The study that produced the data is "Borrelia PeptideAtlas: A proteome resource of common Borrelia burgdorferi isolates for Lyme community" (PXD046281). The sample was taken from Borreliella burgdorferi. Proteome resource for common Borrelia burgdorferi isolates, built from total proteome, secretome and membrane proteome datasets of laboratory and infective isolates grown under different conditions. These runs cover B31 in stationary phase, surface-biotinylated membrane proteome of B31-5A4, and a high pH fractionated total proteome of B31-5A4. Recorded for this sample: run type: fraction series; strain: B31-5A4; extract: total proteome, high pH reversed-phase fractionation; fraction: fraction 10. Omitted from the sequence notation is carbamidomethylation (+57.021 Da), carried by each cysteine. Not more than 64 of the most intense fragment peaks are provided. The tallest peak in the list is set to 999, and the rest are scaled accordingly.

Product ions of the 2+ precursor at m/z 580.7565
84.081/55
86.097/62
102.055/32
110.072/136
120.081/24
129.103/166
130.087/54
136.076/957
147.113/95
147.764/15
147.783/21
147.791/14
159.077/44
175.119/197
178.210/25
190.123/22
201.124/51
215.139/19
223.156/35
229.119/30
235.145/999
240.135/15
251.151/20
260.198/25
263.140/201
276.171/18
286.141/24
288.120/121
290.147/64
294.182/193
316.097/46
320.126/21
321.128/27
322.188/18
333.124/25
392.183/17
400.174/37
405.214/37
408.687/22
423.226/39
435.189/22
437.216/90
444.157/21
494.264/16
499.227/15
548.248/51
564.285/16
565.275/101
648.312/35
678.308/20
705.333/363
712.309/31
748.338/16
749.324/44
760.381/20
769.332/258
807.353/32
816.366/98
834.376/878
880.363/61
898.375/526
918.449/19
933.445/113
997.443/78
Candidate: YVEGM[Oxidation]QFDR - firm, 99%
Modified residues: oxidation on M5 | Calculated monoisotopic mass: 1159.4968 Da | Matched intensity: 75% | Measured neutral mass: 1159.498 Da | Order taken from the database: none
Assigned peaks:
mz,ion
102.055,imm. E
120.081,imm. F
136.076,imm. Y
175.119,y(1)
201.124,int VE-CO
229.119,int VE
235.145,a(2)
263.140,b(2)
286.141,int VEG
290.147,y(2)
333.124,int GM[Oxidation]Q
392.183,b(3)
437.216,y(3)
499.227,y(8)++
548.248,y(4)-NH3
565.275,y(4)
648.312,y(5)-CH4SO
705.333,y(6)-CH4SO
712.309,y(5)
769.332,y(6)
834.376,y(7)-CH4SO
880.363,y(7)-H2O
898.375,y(7)
933.445,y(8)-CH4SO
997.443,y(8)